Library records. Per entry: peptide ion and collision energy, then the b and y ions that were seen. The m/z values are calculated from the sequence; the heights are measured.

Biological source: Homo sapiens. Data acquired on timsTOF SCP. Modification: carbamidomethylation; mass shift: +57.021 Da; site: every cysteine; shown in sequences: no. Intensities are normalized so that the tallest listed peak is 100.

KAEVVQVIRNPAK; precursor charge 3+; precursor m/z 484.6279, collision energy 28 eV
218.150 53 y2
315.203 34 y3
428.250 53 b4
429.246 37 y4
463.283 74 y8++
512.319 53 b9++
512.817 19 y9++
527.319 41 b5
562.351 36 y10++
569.341 100 b10++
585.347 63 y5
617.867 65 b11++
626.872 64 y11++
655.377 40 b6
662.391 49 y12++
698.431 67 y6
754.446 52 b7
797.499 64 y7
925.558 32 y8
1024.626 5 y9

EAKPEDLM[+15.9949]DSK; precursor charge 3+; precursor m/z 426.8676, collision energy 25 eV
234.145 38 y2
305.149 89 y5++
329.182 33 b3
349.172 39 y3
426.235 81 b4
427.184 23 y7++
475.710 100 y8++
496.207 74 y4
555.277 50 b5
609.291 28 y5
670.304 58 b6
853.361 34 y7
950.414 48 y8

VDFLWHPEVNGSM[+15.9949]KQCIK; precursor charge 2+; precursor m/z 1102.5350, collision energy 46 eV
798.393 49 b6
895.446 55 b7
910.448 65 y7
1024.489 100 b8
1081.513 66 y9
1123.557 57 b9
1180.581 61 y10
1309.624 79 y11

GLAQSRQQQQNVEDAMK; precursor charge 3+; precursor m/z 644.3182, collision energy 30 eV
370.208 67 b4
464.217 52 y4
499.262 66 b9++
593.260 34 y5
613.342 45 b6
669.847 62 b12++
692.328 18 y6
781.373 100 y13++
806.371 40 y7
845.402 34 y14++
869.459 52 b8
880.921 96 y15++
934.430 44 y8
1062.488 55 y9

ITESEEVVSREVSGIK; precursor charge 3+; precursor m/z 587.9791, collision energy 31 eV
215.139 45 b2
317.218 25 y3
344.182 30 b3
404.250 42 y4
431.214 12 b4
438.251 29 y8++
487.785 28 y9++
503.319 32 y5
537.319 16 y10++
601.841 25 y11++
632.361 25 y6
666.362 15 y12++
709.878 57 y13++
774.399 100 y14++
788.367 16 b7
788.462 15 y7
824.923 94 y15++
875.495 18 y8
887.436 14 b8
974.563 16 y9
1073.631 16 y10
1202.674 22 y11
1418.749 12 y13